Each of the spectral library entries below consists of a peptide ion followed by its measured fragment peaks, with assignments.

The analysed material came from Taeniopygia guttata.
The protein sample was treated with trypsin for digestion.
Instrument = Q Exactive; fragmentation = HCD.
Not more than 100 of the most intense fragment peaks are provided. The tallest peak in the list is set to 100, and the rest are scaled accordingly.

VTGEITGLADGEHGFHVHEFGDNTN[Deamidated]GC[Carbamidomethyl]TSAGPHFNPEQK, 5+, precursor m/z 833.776
288.119: 58.2 (TGE internal); 300.155: 19.4 (GEI internal); 359.193: 14.6 (a4); 369.177: 8.0 (b4-H2O); 373.209: 8.1; 383.192: 9.9; 387.188: 35.6 (b4); 401.203: 29.5 (TGEI internal); 440.214: 7.6; 458.225: 15.1;
472.277: 7.6 (a5); 484.241: 7.6 (y4-NH3); 498.748: 11.1 (y8²⁺); 500.272: 9.2 (b5); 501.267: 38.9 (y4); 502.264: 12.7; 527.258: 12.3 (y9²⁺); 571.309: 8.6; 606.292: 7.4 (y11²⁺); 615.310: 16.5 (y5);
656.816: 7.3 (y12²⁺); 744.336: 10.6; 762.377: 17.7 (y6); 765.344: 33.8 (y14²⁺); 785.366: 7.5; 803.348: 8.4; 815.678: 14.8 (y22³⁺); 822.857: 21.1 (y15²⁺); 825.354: 7.6; 849.362: 14.6;
849.604: 14.7; 873.379: 12.9 (y16²⁺); 877.881: 11.4; 878.132: 10.3; 887.631: 10.0; 887.877: 7.6; 891.886: 27.3; 892.135: 44.1; 892.386: 46.7; 893.907: 8.6;
894.414: 10.8; 912.646: 8.8; 912.895: 17.7; 913.145: 23.1; 917.149: 46.8; 917.398: 98.8; 917.648: 100.0; 930.402: 18.3 (y17²⁺); 941.166: 11.1; 941.414: 11.7;
945.419: 27.2; 945.668: 42.9; 945.918: 44.9; 960.922: 9.7; 962.418: 11.5 (y26³⁺); 977.927: 11.8; 978.176: 10.3; 987.430: 9.8; 987.681: 17.4; 987.928: 20.9;
991.933: 35.7; 992.183: 74.5; 992.434: 69.8; 996.487: 18.3 (y8); 1008.120: 8.5; 1008.436: 22.0; 1008.755: 12.5; 1012.943: 10.4; 1016.427: 18.4 (y19²⁺); 1017.191: 13.7;
1017.441: 44.1; 1017.698: 27.9; 1053.506: 31.3 (y9); 1056.116: 7.9; 1068.959: 7.8; 1069.453: 12.1; 1070.123: 16.6 (y29³⁺); 1089.956: 19.1 (y20²⁺); 1091.483: 8.9; 1097.459: 8.7;
1103.126: 7.6; 1103.442: 7.5; 1108.466: 17.4 (y30³⁺); 1124.545: 12.4 (y10); 1125.533: 11.5 (b12-H2O); 1126.483: 13.3; 1127.465: 7.2; 1131.475: 10.0; 1132.144: 28.6 (y31³⁺); 1145.480: 8.9 (y21-H2O²⁺);
1154.492: 13.2 (y21²⁺); 1169.838: 9.6 (y32³⁺); 1183.172: 8.5; 1183.484: 8.8; 1183.838: 7.2; 1188.844: 20.2 (y33³⁺); 1211.570: 15.5 (y11); 1221.561: 9.2; 1222.531: 23.4 (y34³⁺); 1529.684: 14.5 (y14)
Est. probability: 0.98